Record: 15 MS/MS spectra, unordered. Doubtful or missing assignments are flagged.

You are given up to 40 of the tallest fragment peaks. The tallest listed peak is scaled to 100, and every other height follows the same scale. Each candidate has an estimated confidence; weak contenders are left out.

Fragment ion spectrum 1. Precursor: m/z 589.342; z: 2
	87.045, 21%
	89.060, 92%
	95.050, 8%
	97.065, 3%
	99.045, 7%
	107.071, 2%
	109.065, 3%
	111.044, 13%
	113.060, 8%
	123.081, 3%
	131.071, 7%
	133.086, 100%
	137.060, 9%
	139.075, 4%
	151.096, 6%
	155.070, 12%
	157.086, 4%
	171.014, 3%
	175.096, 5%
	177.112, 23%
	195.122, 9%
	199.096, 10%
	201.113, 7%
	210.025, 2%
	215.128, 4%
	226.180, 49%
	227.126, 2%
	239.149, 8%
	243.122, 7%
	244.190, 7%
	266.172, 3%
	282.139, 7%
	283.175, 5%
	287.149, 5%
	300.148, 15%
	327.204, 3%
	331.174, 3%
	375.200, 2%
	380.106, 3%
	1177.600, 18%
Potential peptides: no peptide assigned
Measured neutral mass: 1176.669 Da

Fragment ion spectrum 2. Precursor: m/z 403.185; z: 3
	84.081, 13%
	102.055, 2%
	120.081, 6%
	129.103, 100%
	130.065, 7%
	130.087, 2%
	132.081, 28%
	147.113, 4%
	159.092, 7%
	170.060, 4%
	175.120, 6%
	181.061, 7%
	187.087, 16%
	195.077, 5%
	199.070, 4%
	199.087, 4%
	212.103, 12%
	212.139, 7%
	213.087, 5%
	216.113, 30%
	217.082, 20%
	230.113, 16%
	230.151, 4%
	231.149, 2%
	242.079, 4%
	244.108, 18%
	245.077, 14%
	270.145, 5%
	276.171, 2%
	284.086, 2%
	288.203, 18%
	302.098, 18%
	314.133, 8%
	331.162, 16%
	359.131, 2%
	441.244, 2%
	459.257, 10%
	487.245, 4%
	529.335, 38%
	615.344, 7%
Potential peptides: no confident match
Measured neutral mass: 1206.533 Da

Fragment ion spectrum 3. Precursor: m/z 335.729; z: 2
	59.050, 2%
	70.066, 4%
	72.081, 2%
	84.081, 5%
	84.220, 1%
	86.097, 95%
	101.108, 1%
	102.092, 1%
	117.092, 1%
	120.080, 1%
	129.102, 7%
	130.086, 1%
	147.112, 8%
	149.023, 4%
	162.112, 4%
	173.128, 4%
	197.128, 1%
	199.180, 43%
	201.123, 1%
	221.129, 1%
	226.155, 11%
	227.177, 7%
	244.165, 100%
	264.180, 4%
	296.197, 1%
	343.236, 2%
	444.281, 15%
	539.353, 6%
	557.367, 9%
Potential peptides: unknown
Measured neutral mass: 669.443 Da

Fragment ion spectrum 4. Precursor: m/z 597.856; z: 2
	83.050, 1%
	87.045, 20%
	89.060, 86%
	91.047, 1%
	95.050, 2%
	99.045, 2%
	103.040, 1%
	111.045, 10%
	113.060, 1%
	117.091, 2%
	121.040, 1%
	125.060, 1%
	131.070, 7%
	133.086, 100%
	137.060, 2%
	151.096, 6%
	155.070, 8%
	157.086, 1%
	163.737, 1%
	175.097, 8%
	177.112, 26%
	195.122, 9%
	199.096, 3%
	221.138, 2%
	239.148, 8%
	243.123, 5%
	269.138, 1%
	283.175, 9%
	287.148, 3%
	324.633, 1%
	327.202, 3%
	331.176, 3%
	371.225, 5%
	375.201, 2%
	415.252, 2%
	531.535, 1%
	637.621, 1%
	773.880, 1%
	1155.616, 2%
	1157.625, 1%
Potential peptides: unassigned
Measured neutral mass: 1193.697 Da

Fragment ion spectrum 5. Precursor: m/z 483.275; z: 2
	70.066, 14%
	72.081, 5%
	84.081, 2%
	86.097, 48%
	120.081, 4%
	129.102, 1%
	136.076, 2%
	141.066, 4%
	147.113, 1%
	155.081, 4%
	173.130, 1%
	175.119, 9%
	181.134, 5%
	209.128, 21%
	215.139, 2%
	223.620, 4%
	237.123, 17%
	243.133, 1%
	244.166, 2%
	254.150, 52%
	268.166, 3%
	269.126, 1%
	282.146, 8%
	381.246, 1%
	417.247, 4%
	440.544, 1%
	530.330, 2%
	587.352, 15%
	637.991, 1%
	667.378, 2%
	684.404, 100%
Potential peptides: none found
Measured neutral mass: 964.535 Da

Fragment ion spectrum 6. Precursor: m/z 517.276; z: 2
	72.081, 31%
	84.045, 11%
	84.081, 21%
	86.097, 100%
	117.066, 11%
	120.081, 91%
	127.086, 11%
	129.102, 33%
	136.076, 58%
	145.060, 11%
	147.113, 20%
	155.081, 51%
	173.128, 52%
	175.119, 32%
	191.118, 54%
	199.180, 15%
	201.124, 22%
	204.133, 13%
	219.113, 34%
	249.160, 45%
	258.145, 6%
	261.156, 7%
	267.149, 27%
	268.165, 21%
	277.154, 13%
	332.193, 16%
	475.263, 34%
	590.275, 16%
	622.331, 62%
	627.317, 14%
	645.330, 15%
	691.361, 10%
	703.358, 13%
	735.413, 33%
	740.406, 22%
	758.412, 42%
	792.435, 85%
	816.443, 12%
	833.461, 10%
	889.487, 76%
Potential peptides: {"GSPGLFNSVR": "95%"}
Chemical formula: C45H72N14O14
Cleavages seen: 6 of 9
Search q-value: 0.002
Measured neutral mass: 1032.537 Da
Annotation:
immonium L/I: 86.10
immonium F: 120.08
y7: 792.44
y8: 889.49
y5: 622.33
PG internal: 155.08
y4: 475.26
y6: 735.41
y1: 175.12
immonium V: 72.08
PGL internal: 268.17
PG-CO internal: 127.09
a2: 117.07
b2: 145.06

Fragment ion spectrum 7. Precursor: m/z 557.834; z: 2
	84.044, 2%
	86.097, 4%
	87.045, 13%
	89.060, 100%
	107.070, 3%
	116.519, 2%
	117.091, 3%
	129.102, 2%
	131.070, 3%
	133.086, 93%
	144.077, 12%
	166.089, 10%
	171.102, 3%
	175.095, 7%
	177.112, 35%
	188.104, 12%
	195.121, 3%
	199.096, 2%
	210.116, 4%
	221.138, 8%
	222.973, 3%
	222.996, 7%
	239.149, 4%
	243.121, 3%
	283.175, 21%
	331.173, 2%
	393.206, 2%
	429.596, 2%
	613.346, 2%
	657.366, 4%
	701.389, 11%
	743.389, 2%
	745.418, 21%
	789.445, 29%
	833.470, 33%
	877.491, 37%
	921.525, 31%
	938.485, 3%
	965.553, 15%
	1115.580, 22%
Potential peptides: no confident match
Measured neutral mass: 1113.653 Da

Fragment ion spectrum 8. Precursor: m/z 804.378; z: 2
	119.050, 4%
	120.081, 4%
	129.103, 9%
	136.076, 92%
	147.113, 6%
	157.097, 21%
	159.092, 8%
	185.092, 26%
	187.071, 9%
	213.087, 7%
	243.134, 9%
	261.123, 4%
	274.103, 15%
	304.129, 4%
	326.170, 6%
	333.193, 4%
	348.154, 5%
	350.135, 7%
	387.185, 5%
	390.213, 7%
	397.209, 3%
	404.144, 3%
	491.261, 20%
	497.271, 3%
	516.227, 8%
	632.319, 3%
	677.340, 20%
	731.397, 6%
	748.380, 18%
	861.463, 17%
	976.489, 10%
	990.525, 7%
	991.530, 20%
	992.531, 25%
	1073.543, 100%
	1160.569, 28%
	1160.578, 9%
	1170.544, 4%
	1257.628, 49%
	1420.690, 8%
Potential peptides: no confident match
Measured neutral mass: 1606.741 Da

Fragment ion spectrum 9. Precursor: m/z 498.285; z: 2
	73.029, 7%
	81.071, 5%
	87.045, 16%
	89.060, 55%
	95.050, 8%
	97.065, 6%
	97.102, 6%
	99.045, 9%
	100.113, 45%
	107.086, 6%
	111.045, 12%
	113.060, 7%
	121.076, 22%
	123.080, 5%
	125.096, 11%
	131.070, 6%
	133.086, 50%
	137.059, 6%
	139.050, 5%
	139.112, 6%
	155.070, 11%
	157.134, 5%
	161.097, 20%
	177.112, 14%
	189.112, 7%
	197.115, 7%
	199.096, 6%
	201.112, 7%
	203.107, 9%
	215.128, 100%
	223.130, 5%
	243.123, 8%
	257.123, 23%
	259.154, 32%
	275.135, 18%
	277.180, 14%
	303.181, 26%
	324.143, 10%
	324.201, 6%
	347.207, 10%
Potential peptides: no reliable match
Measured neutral mass: 994.555 Da

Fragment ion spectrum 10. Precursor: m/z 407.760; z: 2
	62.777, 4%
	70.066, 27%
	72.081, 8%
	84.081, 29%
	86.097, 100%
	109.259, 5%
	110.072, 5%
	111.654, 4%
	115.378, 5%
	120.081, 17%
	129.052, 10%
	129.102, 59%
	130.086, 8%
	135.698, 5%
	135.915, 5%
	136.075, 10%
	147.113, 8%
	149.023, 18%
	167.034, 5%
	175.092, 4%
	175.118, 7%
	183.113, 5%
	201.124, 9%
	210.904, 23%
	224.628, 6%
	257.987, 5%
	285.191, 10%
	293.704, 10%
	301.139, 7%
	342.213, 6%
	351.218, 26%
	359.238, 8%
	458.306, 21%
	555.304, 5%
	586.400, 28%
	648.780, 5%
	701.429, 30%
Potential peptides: not identified
Measured neutral mass: 813.505 Da

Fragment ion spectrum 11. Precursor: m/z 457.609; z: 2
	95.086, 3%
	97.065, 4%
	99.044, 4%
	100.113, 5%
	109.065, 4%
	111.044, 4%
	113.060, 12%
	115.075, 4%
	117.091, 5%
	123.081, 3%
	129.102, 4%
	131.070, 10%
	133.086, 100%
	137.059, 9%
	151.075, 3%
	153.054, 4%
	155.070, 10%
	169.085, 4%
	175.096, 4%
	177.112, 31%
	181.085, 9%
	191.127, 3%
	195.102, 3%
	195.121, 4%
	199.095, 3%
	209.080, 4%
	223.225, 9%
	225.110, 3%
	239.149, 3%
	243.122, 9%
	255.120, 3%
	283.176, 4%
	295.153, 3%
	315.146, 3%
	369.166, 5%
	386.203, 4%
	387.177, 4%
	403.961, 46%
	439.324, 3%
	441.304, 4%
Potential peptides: no confident match
Measured neutral mass: 913.203 Da

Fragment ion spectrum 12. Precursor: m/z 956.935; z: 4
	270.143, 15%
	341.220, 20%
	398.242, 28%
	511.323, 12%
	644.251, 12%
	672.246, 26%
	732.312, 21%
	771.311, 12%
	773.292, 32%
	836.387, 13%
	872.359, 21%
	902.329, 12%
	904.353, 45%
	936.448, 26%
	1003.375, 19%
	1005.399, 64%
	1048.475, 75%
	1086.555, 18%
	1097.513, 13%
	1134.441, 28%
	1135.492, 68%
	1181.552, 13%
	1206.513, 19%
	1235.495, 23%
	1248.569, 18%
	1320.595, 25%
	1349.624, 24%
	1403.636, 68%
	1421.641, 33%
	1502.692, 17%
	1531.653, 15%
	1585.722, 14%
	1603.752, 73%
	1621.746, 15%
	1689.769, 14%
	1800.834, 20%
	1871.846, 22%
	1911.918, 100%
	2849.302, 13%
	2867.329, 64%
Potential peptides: unidentified
Measured neutral mass: 3823.711 Da

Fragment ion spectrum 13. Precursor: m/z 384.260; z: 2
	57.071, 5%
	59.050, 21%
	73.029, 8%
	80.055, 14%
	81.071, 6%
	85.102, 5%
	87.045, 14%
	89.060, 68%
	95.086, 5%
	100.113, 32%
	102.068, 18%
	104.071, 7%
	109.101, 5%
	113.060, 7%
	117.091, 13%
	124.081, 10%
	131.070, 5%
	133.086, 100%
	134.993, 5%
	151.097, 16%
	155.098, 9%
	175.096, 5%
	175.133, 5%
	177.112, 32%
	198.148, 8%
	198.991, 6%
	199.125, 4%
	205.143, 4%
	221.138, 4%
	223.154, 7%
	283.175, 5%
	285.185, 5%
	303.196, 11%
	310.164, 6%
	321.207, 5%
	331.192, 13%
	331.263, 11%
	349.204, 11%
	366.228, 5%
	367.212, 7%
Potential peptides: unidentified
Measured neutral mass: 766.505 Da

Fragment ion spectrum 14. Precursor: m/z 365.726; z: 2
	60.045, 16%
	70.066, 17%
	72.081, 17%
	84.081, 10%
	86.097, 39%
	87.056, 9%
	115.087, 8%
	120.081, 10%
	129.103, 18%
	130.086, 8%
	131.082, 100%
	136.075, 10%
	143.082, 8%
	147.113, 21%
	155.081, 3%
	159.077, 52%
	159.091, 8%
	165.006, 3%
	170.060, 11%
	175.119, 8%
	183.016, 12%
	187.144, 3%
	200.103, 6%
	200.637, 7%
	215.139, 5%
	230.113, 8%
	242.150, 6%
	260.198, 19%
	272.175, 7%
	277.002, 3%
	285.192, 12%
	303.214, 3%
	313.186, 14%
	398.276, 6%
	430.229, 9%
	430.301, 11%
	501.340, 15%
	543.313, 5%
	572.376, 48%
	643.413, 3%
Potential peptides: {"TGAALAVK": "60%"}
Measured neutral mass: 729.437 Da
Annotation:
a2: 131.08
b2: 159.08
y6: 572.38
immonium L/I: 86.10
y1: 147.11
y1-H2O: 129.10
immonium V: 72.08
y5: 501.34
GAAL internal: 313.19
y4: 430.30
immonium K-NH3: 84.08
AA-CO internal: 115.09
y1-NH3: 130.09
b3: 230.11
AA internal: 143.08
GAA internal: 200.10

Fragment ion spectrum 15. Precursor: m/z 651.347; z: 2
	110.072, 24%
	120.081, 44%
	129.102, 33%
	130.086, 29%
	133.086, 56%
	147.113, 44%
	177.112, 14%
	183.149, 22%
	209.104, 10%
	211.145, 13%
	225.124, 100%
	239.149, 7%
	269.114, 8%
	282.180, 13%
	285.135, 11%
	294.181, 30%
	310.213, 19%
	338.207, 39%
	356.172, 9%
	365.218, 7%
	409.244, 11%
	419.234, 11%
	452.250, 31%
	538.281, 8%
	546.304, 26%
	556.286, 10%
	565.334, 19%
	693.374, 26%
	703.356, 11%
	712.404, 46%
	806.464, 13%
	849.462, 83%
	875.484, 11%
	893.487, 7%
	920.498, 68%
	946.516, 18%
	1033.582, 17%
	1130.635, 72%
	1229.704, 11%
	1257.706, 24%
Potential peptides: unassigned
Measured neutral mass: 1300.679 Da

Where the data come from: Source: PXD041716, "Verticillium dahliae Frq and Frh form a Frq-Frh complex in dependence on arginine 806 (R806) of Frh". organism=Verticillium dahliae JR2. Enzyme: trypsin. MS used: Q Exactive HF. Processing: isotope clusters collapsed and converted to charge 1; other peaks left as measured.